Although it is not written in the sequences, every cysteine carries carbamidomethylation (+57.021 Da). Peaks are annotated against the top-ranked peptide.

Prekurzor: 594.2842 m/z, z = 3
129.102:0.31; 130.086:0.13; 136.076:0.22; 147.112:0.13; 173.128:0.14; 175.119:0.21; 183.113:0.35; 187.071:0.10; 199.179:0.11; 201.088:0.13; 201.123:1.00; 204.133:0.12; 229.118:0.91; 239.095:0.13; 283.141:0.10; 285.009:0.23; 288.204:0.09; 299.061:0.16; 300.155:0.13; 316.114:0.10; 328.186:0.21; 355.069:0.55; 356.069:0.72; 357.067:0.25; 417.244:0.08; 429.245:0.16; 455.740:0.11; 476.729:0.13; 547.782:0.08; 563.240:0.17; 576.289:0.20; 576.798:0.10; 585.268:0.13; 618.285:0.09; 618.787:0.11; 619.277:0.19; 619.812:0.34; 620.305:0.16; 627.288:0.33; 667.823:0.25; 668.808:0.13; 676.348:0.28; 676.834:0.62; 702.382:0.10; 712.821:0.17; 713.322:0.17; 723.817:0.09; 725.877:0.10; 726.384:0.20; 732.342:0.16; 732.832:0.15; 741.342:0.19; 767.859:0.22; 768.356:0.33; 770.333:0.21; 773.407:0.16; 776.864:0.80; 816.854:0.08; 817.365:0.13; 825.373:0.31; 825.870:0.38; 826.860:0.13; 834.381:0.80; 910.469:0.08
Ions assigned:
y1 +K: 147.112
y2 +G: 204.133
y4 +VN: 417.244
y8++: 429.245
y12++: 627.288
y14++ +EV: 741.342
y15++ +A: 776.864
y16++ +D: 834.381
b2 +LD: 229.118
b3 +A: 300.155
y1-H2O: 129.102
y1-NH3: 130.086
y12-H2O++: 618.285
y13-H2O++: 667.823
y14-H2O++: 732.342
y14-NH3++: 732.832
y15-H2O++: 767.859
y15-NH3++: 768.356
y16-H2O++: 825.373
y16-NH3++: 825.870
a2: 201.123
int DA: 187.071
int AE: 201.088
int DAE: 316.114
y12-H2O++ isotope: 618.787
Leading candidate: LDAEVSVDGNNLVVNGK, carrying a calcium ion in place of two protons (+37.947 Da) at an undetermined site [90%]
Source protein: Glyceraldehyde-3-phosphate dehydrogenase (BATR1942_14955, A0ABM5M1G9); Protein's organism: Bacillus atrophaeus; Neutral mass: 1779.831 Da

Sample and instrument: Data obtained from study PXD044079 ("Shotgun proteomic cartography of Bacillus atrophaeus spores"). The sample was sourced from Bacillus atrophaeus ATCC 9372. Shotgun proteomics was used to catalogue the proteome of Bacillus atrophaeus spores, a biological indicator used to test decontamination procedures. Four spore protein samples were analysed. Digestion enzyme: trypsin. Instrument of acquisition: Q Exactive HF.